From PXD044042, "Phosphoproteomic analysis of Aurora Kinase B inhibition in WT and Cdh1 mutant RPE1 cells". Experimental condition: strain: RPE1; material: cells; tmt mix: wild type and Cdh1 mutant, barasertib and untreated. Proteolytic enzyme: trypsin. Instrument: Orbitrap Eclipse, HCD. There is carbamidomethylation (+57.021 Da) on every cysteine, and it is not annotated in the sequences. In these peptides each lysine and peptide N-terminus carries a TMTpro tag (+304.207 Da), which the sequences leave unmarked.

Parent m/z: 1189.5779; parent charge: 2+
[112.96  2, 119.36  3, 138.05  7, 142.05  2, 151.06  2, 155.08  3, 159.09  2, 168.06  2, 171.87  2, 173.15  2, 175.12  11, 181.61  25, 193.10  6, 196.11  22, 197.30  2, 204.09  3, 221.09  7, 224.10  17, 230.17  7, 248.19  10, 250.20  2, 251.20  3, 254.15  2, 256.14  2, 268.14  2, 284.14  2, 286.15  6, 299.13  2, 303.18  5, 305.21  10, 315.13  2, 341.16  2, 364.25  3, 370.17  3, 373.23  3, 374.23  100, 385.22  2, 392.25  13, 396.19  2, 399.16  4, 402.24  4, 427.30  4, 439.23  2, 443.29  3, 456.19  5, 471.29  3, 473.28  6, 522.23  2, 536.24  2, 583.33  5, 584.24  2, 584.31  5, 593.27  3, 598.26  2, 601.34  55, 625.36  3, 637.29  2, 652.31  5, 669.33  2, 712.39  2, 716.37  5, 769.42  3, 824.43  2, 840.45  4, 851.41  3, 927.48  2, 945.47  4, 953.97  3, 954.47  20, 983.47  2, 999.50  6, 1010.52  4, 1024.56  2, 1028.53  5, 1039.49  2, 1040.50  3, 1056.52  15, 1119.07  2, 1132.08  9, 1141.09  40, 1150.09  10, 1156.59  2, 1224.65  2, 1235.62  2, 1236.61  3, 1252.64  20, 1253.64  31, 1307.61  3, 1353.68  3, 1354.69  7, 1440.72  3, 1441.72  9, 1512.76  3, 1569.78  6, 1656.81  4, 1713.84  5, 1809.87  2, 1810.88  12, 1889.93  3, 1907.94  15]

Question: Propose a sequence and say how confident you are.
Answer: S(ph)PPGSGASTPVGPWDQAVQR
Match confidence: 95%

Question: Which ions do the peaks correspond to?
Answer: 159.09 -> immonium W, 175.12 -> y1, 254.15 -> internal PVG, 286.15 -> y2-NH3, 299.13 -> internal PGSG, 303.18 -> y2, 305.21 -> intact tag, 315.13 -> internal DQA, 341.16 -> internal GPW, 370.17 -> internal PGSGA, 385.22 -> y3-NH3, 396.19 -> internal PPGSG, 399.16 -> internal PWD, 402.24 -> y3, 456.19 -> internal GPWD, 471.29 -> b2-H3PO4, 473.28 -> y4, 584.31 -> y5-NH3, 598.26 -> internal PWDQA, 601.34 -> y5, 625.36 -> b4-H3PO4, 652.31 -> internal PVGPWD, 712.39 -> b5-H3PO4, 716.37 -> y6, 769.42 -> b6-H3PO4, 840.45 -> b7-H3PO4, 927.48 -> b8-H3PO4, 945.47 -> y19-NH3^2+, 953.97 -> y19^2+, 999.50 -> y8, 1028.53 -> b9-H3PO4, 1039.49 -> y9-NH3, 1056.52 -> y9, 1224.65 -> b11-H3PO4, 1235.62 -> y11-NH3, 1252.64 -> y11, 1353.68 -> y12, 1440.72 -> y13, 1809.87 -> y18

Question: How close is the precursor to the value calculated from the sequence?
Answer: That is an error of +1.0 ppm, since the calculated m/z is 1189.5767.

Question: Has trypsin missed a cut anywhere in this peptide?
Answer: Missed sites: 0.